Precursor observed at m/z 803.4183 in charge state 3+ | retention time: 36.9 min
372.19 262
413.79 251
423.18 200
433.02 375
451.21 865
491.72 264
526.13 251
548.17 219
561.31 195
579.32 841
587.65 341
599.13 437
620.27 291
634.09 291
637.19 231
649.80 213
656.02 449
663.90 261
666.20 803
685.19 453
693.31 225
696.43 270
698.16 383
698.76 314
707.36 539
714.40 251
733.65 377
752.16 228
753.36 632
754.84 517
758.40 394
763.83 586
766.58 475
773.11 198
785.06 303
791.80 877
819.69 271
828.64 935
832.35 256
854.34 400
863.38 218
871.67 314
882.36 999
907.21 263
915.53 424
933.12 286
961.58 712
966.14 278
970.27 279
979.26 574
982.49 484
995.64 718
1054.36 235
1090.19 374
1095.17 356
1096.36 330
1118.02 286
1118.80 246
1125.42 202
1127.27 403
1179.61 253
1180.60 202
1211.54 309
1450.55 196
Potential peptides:
1) QK(+304.21)YEESQSELESSQK(+304.21) [0.98]
Modifications: a TMTpro tag on K2 and a TMTpro tag on K15
Elemental formula: C90[13C]14H168N22[15N]4O38
Precursor mass error: -1.4 ppm
Intensity explained: 42%
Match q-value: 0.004
Neutral mass: 2407.233 Da
Labelled peaks:
- 451.21: y1
- 579.32: y2
- 666.20: y3
- 753.36: y4
- 882.36: y5
- 995.64: y6
- 1211.54: y8
- 561.31: b2
- 982.49: b5
- 491.72: b5(2+)
- 599.13: b7(2+)
- 707.36: b9(2+)
- 763.83: b10(2+)
- 828.64: b11(2+)
- 871.67: b12(2+)
- 915.53: b13(2+)
- 979.26: b14(2+)
- 696.43: a3
- 863.38: b12-NH3(2+) or b12-H2O(2+)

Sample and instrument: Sample source (organism): Homo sapiens. Enzymatic digestion was performed using trypsin. For these measurements the instrument was Orbitrap Fusion Lumos and fragmentation was done by CID. Fragments were measured at unit resolution, so match them within 0.5 m/z.